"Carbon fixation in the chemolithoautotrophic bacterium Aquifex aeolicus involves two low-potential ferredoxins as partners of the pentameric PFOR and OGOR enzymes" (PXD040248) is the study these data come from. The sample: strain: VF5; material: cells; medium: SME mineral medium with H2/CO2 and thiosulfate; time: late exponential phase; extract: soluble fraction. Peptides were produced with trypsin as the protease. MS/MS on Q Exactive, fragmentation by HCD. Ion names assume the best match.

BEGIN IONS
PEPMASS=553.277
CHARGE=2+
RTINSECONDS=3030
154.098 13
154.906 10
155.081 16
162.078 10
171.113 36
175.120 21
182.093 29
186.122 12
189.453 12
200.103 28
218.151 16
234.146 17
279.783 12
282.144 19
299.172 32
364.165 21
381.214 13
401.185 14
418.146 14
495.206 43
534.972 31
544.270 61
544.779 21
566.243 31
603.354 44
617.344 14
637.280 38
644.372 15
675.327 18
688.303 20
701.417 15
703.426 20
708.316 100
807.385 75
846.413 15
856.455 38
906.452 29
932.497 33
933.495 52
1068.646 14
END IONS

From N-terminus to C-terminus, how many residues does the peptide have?
It contains 11 residues.

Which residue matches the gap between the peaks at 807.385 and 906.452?
That is a gap of 99.067, so it matches valine (V) (residue mass 99.068).

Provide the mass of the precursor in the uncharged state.
First m/z − 1.00728, then × 2: 1104.539 Da.

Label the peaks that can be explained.
  171.113 internal AV
  182.093 b2-H2O
  200.103 b2
  282.144 b3-NH3
  299.172 b3
  364.165 y3
  381.214 b4-NH3
  495.206 y4
  544.270 prec-H2O++
  566.243 y5
  637.280 y6
  708.316 y7
  807.385 y8
  906.452 y9

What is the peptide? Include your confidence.
QAVVAAAMGC(+57.02)K (99%)

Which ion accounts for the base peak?
m/z 708.316 is labelled y7, which refers to the last 7 residues (AAAMGCK), charge 1+.

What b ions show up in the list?
b2 and b3.

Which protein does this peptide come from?
Thioredoxin reductase (trxB, O66790), residues 294 to 304.

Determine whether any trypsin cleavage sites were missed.
There are none.